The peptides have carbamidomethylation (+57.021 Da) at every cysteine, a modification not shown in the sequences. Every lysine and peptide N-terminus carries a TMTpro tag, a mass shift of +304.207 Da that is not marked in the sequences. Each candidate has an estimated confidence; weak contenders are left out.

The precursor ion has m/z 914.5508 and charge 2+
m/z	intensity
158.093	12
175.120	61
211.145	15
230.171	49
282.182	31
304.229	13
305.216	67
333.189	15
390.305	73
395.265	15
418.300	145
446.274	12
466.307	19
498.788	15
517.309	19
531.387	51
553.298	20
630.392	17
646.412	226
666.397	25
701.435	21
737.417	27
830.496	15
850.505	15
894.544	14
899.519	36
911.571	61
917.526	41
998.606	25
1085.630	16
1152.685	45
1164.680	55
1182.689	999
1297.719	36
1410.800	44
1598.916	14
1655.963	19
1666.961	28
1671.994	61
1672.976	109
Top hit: LLDPSSPLALALSAR (prob. 0.99)
Molecular formula: C76[13C]7H143N19[15N]2O24
Precursor mass error: +4.4 ppm
Bonds covered: 12 of 14
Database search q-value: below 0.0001
Protein match: SH3 and multiple ankyrin repeat domains protein 2 (Shank2, Q80Z38)
Position in protein: 834-848
Measured neutral mass: 1827.087 Da
Stretches of unproven order: P7-L8, S13-A14
Peak labels: 158.093 [y1-NH3], 175.120 [y1], 211.145 [int(PL)], 282.182 [int(PLA)], 305.216 [cleaved tag], 333.189 [y3], 390.305 [a1], 395.265 [int(PLAL)], 418.300 [b1], 446.274 [y4], 466.307 [int(PLALA)], 517.309 [y5], 531.387 [b2], 553.298 [int(PSSPLA)], 630.392 [y6], 646.412 [b3], 701.435 [y7], 830.496 [b5], 894.544 [y9-NH3], 899.519 [b6-H2O], 911.571 [y9], 917.526 [b6], 998.606 [y10], 1085.630 [y11], 1164.680 [y12-H2O], 1182.689 [y12], 1297.719 [y13], 1410.800 [y14]

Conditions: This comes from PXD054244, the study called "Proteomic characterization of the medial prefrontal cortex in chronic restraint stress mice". Material from Mus musculus was analysed. Conditions of this sample: material: medial prefrontal cortex. The protein sample was treated with trypsin for digestion. Instrument used: Orbitrap Fusion Lumos.